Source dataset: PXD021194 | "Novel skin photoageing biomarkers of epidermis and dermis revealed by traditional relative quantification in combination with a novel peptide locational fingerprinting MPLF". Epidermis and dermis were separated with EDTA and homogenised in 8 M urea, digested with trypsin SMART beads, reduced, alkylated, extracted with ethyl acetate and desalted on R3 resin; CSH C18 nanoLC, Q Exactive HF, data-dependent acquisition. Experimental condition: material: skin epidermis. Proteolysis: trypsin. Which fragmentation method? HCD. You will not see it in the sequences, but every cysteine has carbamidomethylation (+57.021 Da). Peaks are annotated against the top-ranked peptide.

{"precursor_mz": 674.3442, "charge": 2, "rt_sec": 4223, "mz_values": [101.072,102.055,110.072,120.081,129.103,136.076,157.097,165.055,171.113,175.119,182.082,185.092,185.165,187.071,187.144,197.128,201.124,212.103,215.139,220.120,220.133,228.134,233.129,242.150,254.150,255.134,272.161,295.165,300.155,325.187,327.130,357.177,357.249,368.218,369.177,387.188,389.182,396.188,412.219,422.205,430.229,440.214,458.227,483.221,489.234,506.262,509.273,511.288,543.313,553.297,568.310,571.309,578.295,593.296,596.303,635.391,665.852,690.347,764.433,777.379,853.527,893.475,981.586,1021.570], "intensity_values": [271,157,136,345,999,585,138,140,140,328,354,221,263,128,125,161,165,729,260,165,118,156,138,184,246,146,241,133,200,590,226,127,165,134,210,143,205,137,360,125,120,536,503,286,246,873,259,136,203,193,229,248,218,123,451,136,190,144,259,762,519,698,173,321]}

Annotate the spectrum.
| m/z | ion |
|---|---|
| 136.076 | imm(Y) |
| 182.082 | y1 |
| 187.071 | b2 |
| 272.161 | a3 |
| 295.165 | y2 |
| 300.155 | b3 |
| 325.187 | int(PNL) |
| 369.177 | int(SPSP) |
| 387.188 | int(DLTG) |
| 396.188 | int(PSPN) |
| 412.219 | int(SPNL) |
| 430.229 | a5 |
| 440.214 | b5-H2O |
| 458.227 | b5 |
| 489.234 | y4-NH3 |
| 506.262 | y4 |
| 509.273 | int(PSPNL) |
| 543.313 | a6 |
| 553.297 | b6-H2O |
| 571.309 | b6 |
| 593.296 | y5 |
| 690.347 | y6 |
| 777.379 | y7 |

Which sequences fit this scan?
1) ADLTGISPSPNLY (0.98)

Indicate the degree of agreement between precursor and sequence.
The mass error is +1.5 ppm, as the calculated m/z is 674.3432.

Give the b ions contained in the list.
b2, b3, b5 and b6.